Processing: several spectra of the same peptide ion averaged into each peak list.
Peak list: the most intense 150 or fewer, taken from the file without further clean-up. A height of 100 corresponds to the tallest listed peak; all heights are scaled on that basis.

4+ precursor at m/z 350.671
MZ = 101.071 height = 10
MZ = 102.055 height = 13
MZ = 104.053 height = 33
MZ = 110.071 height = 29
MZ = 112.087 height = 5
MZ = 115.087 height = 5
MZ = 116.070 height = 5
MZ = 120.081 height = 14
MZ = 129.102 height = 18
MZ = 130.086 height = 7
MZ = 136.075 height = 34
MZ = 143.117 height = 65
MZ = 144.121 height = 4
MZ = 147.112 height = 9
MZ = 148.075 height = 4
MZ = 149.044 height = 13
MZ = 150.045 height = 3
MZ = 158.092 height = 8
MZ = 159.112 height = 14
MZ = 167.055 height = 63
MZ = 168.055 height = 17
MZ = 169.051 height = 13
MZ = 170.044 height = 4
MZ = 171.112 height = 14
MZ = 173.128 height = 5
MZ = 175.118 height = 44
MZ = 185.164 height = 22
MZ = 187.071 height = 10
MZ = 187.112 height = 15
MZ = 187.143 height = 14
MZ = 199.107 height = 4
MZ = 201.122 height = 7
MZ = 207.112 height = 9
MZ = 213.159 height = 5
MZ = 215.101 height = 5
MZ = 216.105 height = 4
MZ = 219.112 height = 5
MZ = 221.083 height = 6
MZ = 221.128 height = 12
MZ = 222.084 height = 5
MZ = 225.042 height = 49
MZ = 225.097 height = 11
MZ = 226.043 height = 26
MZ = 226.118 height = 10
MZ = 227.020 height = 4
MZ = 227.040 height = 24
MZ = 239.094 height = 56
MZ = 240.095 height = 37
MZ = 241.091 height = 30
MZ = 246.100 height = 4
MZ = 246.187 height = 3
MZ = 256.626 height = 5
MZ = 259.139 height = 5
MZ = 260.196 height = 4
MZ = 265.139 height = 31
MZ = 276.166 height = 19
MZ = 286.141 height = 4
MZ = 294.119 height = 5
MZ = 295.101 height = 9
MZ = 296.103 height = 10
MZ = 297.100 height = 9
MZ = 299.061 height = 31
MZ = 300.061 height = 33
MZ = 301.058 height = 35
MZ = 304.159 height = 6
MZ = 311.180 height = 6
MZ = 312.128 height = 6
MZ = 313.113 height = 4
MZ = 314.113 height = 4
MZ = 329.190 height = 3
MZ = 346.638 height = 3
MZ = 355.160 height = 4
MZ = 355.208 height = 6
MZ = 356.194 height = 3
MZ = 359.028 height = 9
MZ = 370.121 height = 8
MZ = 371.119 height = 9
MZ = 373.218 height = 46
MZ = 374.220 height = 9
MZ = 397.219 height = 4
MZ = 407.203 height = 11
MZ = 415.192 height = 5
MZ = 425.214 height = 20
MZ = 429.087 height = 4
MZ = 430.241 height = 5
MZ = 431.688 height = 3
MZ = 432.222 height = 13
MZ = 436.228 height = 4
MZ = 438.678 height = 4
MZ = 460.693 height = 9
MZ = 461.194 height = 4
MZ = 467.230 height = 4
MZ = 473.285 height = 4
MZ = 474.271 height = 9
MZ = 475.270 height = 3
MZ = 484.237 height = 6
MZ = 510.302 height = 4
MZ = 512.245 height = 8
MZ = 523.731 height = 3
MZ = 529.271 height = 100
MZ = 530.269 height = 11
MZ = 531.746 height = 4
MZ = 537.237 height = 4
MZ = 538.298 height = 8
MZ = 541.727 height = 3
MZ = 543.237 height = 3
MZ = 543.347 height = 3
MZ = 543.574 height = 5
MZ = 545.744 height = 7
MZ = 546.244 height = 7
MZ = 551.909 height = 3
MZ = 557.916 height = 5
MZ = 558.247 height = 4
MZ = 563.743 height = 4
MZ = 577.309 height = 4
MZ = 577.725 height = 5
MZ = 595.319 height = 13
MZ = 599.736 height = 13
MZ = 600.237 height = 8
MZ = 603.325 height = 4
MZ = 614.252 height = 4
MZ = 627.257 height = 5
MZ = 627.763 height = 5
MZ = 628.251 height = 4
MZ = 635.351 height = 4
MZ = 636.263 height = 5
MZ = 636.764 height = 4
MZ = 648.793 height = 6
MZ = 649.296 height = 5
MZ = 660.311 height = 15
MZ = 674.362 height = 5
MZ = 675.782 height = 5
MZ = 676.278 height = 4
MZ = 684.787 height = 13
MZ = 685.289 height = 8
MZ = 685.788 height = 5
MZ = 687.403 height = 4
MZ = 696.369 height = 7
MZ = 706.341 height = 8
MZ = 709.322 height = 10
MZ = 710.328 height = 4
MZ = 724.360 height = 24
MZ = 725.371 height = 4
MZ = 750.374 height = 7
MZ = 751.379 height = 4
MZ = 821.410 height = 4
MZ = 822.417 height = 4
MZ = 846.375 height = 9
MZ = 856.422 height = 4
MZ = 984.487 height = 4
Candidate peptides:
- HSSLLGEM[Oxidation]PQER, high, 99%
PTMs: oxidation on M8 | Chemical formula: C57H94N18O21S | Theoretical neutral mass: 1398.6562 Da | Bonds covered: 10 of 11 | From protein: Carbonic anhydrase 2 (can, P61517) | Species: Escherichia coli | Residues whose order the peaks leave open: H1-S2
Annotation: 175.118 [y1] | 304.159 [y2] | 432.222 [y3] | 529.271 [y4] | 265.139 [y4++] | 431.688 [y7++] | 225.097 [b2] | 312.128 [b3] | 425.214 [b4] | 538.298 [b5] | 595.319 [b6] | 724.360 [b7] | 158.092 [y1-NH3] | 415.192 [y3-NH3] | 512.245 [y4-NH3] | 256.626 [y4-NH3++] | 294.119 [b3-H2O] | 407.203 [b4-H2O] | 577.309 [b6-H2O] | 706.341 [b7-H2O] | 397.219 [a4] | 510.302 [a5] | 696.369 [a7] | 467.230 [precursor+++] | 355.160 [internal PQE] | 101.071 [immonium Q] | 102.055 [immonium E] | 104.053 [immonium M] | 110.071 [immonium H] | 112.087 [immonium R-NH3] | 530.269 [y4 isotope] | 725.371 [b7 isotope]

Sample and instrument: In terms of species, the sample is from Escherichia coli. The technique used to fragment the peptides was HCD.